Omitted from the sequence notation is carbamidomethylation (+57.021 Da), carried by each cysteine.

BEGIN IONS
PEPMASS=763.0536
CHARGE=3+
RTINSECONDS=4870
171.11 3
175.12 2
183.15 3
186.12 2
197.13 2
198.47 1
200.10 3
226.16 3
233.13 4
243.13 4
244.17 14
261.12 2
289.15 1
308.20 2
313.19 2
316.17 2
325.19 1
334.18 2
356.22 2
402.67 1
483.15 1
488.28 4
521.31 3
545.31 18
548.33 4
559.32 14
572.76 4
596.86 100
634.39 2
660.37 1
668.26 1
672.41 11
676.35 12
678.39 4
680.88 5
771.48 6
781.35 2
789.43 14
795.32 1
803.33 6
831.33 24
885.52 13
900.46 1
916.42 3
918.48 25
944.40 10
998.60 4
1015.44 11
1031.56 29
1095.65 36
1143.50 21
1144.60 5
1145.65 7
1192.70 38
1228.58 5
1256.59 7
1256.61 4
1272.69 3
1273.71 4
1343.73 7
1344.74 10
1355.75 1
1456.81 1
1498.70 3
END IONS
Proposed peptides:
- YGKDDDHIAQIIELMGPFPK [99%]
Modifications: none
Theoretical neutral mass: 2286.1355 Da
Mass error: +1.5 ppm
Bonds covered: 11 of 19
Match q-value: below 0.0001
Protein match: non-specific serine/threonine protein kinase (SMACR_01589, A0A8S8ZWW1)
Position in protein: 386-405
Neutral mass: 2286.139 Da
Annotation: 244.17 y2, 488.28 y4, 545.31 y5, 676.35 y6, 789.43 y7, 918.48 y8, 1031.56 y9, 1272.69 y11, 1343.73 y12, 1456.81 y13, 831.33 b7, 944.40 b8, 1015.44 b9, 1143.50 b10, 1256.59 b11, 1498.70 b13, 226.16 y2-H2O, 900.46 y8-H2O, 803.33 a7, 1228.58 a11, 313.19 int(IAQ), 356.22 int(IIE), 483.15 int(DDDH)

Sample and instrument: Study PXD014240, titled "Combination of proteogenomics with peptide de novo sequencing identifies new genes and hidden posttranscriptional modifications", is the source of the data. Derived from Sordaria macrospora. Sample details: strain: R19027 (wild type); genotype: wild type; genome: PRJNA391581; material: mycelium; time: 7 days; medium: BMM liquid medium; method: trypsin digestion, pH 8. Digestion was done with trypsin.